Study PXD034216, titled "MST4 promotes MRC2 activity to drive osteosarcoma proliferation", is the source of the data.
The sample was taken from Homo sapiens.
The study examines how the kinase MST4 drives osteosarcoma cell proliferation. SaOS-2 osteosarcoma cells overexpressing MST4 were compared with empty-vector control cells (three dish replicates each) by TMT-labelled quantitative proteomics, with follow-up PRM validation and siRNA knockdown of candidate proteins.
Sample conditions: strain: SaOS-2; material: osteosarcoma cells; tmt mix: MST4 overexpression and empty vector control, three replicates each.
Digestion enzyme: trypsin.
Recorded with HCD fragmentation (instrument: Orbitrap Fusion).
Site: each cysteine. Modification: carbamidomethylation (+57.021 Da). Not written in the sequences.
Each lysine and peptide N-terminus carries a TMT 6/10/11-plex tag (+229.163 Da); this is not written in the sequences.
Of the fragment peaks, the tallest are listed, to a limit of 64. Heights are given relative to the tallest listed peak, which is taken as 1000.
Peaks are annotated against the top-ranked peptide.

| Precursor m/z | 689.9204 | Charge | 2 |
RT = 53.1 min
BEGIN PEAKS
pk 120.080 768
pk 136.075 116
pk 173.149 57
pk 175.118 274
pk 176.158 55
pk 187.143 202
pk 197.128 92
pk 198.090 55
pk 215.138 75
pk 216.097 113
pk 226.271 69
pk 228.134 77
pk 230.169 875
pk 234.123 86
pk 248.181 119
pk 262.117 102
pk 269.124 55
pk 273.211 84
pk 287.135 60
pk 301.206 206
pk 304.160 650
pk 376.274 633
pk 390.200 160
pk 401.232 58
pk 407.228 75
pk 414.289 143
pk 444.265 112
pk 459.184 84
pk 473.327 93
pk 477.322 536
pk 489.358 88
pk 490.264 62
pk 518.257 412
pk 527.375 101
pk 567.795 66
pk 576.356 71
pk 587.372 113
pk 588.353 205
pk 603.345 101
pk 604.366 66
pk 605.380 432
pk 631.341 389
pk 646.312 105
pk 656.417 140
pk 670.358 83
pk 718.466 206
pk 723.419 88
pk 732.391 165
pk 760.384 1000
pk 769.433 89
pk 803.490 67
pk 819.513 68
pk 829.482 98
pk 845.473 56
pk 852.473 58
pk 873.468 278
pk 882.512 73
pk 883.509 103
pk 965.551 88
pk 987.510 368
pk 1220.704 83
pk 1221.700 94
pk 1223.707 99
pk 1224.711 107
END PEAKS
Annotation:
376.274	y1 +K
576.356	y3 +AE
723.419	y4 +F
852.473	y5 +E
965.551	y6 +L
301.206	b1 +A
414.289	b2 +I
527.375	b3 +L
656.417	b4 +E
803.490	b5 +F
273.211	a1
390.200	int LEF
120.080	immonium F
230.169	cleaved tag
Matches:
- AILEFAEK - confident, 99%
Mods: only the fixed ones | Theoretical neutral mass: 1377.8273 Da | Error: -0.8 ppm | Cleavages seen: 6 of 7 | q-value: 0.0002 | Species: Homo sapiens | Neutral mass: 1377.826 Da